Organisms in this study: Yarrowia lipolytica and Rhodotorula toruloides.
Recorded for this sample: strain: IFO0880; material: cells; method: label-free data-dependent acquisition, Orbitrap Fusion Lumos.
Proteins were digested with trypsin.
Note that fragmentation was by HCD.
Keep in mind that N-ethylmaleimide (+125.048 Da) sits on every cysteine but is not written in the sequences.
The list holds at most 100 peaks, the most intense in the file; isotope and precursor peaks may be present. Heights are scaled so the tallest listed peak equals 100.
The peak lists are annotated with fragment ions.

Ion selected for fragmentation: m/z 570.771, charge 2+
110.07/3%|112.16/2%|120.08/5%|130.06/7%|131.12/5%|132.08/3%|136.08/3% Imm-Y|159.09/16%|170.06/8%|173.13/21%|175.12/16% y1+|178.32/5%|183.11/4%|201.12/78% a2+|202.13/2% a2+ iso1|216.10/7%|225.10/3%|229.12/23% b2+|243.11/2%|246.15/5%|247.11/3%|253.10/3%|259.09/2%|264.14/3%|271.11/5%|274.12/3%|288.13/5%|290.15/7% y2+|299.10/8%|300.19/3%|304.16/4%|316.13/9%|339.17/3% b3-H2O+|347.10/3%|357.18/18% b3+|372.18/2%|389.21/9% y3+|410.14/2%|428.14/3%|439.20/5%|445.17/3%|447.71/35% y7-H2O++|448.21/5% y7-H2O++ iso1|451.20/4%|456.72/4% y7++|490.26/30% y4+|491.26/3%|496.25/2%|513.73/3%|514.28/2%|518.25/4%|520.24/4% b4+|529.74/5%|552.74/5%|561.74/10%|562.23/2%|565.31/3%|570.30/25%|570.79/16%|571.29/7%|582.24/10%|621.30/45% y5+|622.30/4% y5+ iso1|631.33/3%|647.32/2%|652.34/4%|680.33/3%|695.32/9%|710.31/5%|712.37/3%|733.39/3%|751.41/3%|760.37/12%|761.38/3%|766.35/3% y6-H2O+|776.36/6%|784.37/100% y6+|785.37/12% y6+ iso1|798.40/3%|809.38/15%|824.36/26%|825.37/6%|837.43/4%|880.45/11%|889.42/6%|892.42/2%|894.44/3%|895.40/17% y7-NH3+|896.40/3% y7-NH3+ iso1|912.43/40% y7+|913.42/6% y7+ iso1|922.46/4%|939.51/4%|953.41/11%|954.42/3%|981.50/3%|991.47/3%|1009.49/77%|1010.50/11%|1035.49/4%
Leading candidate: DLQYMTVDR
Assignment confidence: 99%
Alternative assignments: none in contention
Modifications: none; Chemical formula: C48H77N13O17S; Monoisotopic mass: 1139.5281 Da; Measured neutral mass: 1139.527 Da; Order not fixed by the main ion series: D1-L2
Apparently also in the isolation window: WEELMM(+15.99)ER (2+), giving y2+ 304.16, b2+ 316.13, b3+ 445.17, y3+ 451.20, y4+ 582.24, y5+ 695.32, y6+ 824.36, y7+ 953.41